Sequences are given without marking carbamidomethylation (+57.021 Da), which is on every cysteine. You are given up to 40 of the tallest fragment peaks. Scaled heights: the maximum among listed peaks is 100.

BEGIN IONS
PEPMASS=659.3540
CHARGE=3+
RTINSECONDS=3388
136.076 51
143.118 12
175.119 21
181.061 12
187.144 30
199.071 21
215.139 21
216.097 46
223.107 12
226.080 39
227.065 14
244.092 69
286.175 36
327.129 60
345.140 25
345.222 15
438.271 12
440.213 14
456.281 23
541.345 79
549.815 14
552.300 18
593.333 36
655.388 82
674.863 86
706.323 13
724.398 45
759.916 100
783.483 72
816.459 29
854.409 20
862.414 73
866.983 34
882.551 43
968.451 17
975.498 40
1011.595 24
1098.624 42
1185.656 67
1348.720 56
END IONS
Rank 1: NETIAVYSSEVKNPVAVR
Estimated probability: 99%
Mods: none
Chemical formula: C86H142N24O29
Calculated monoisotopic mass: 1975.0375 Da
Precursor error: +1.4 ppm
Explained intensity: 82%
Bond coverage: 14 of 17
From protein: Sialic acid-specific 9-O-acetylesterase (PBR_0354, D8DY05)
Residues: 441-458
Taxon: Segatella baroniae
Fragment matches: 175.119 -> y1 +R, 345.222 -> y3 +AV, 541.345 -> y5 +PV, 655.388 -> y6 +N, 783.483 -> y7 +K, 882.551 -> y8 +V, 1011.595 -> y9 +E, 1098.624 -> y10 +S, 549.815 -> y10^2, 1185.656 -> y11 +S, 593.333 -> y11^2, 1348.720 -> y12 +Y, 674.863 -> y12^2, 724.398 -> y13^2 +V, 759.916 -> y14^2 +A, 816.459 -> y15^2 +I, 866.983 -> y16^2 +T, 244.092 -> b2 +NE, 345.140 -> b3 +T, 226.080 -> b2-H2O, 227.065 -> b2-NH3, 327.129 -> b3-H2O, 440.213 -> b4-H2O, 216.097 -> a2, 187.144 -> internal-TI-CO, 215.139 -> internal-TI, 286.175 -> internal-TIA, 136.076 -> imm Y

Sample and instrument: Organism of origin: Segatella baroniae B14. Protein extraction, SDS-PAGE, in-gel tryptic digest, STAGE tips; nano-LC (C18, 110 min gradient) on Q Exactive HF-X, label-free quantification with MaxQuant. Sample details: strain: B14; material: cells; medium: M2-B. The protease used was trypsin. Which fragmentation method? HCD.